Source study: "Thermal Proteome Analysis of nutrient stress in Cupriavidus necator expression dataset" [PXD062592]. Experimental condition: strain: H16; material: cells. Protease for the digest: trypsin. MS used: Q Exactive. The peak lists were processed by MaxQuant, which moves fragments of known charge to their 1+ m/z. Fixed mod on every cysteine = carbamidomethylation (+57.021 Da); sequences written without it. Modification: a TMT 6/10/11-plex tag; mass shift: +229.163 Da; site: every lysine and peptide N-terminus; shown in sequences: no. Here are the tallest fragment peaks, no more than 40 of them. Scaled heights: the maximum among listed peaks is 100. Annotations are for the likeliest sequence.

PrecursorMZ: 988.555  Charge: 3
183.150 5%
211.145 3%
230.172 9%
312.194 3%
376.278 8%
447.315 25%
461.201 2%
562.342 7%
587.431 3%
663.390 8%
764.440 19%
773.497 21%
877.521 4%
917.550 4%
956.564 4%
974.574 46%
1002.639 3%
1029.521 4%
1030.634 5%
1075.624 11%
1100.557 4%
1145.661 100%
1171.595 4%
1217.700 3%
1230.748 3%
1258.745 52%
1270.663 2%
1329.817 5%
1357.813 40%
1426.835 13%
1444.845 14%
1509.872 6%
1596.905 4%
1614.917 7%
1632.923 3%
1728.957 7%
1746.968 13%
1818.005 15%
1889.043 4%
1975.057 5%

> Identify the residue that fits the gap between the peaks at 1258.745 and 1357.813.
The gap is 99.068, which matches valine (V), residue mass 99.068.

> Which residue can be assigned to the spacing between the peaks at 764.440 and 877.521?
The interval measures 113.081 and matches leucine or isoleucine (L/I), residue mass 113.084.

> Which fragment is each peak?
y1 at 376.278, y2 at 447.315, y3 at 562.342, y4 at 663.390, y5 at 764.440, y6 at 877.521, y7 at 974.574, y8 at 1075.624, y10 at 1217.700, b1 at 587.431, b3 at 773.497, b5 at 917.550, b6 at 1030.634, b7 at 1145.661, b8 at 1258.745, b9 at 1357.813, b10 at 1444.845, b12 at 1632.923, b13 at 1746.968, b14 at 1818.005, b15 at 1889.043, y7-18 at 956.564, b10-18 at 1426.835, b12-18 at 1614.917, b13-18 at 1728.957, a6 at 1002.639, a8 at 1230.748, a9 at 1329.817, int PL-28 at 183.150, int PL at 211.145, int TPL at 312.194, intact tag at 230.172

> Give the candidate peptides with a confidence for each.
KADGSLDLVSTSNAATPLTTDAK
Confidence: 99%
Next best: n/a

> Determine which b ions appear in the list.
b1, b3, b5, b6, b7, b8, b9, b10, b12, b13, b14 and b15.